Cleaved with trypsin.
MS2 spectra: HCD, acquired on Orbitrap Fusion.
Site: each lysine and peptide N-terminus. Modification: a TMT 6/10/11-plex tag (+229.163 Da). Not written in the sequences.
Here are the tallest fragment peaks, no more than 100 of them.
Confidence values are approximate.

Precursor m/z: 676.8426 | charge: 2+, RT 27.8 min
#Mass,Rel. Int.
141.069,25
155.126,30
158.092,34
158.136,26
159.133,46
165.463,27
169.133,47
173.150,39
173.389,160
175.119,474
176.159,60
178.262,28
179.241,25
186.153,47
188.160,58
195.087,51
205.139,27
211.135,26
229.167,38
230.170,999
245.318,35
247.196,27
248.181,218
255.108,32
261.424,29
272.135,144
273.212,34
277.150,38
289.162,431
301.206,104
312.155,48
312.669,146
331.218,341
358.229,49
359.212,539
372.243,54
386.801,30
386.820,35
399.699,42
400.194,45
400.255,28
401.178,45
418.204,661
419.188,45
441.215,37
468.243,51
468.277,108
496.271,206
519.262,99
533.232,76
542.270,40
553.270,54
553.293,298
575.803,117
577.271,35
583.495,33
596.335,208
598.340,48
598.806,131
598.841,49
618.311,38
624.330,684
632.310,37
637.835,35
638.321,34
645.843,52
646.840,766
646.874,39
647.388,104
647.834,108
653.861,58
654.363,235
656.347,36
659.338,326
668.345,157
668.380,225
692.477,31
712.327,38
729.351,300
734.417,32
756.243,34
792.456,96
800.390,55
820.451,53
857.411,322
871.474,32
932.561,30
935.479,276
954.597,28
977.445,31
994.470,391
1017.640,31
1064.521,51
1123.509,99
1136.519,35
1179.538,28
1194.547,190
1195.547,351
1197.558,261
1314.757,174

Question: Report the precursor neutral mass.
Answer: In daltons, 1351.671, from (m/z − 1.00728) × 2.

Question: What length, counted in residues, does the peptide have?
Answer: 10 residues.

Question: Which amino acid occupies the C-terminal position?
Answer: Residue: arginine (R).

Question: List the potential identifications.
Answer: EHGAPVDENR 0.99

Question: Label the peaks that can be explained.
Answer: y1-NH3 (158.092) | y1 (175.119) | int HG (195.087) | cleaved tag (230.170) | y2-NH3 (272.135) | y2 (289.162) | int PVD (312.155) | a1 (331.218) | b1 (359.212) | y3-H2O (400.194) | y3-NH3 (401.178) | y3 (418.204) | b7++ (468.243) | a2 (468.277) | b2 (496.271) | y4 (533.232) | b3 (553.293) | a4 (596.335) | b4 (624.330) | y6-NH3 (712.327) | y6 (729.351) | a6 (792.456) | y7 (800.390) | b6 (820.451) | y8 (857.411) | b7 (935.479) | y9-NH3 (977.445) | y9 (994.470) | b8 (1064.521)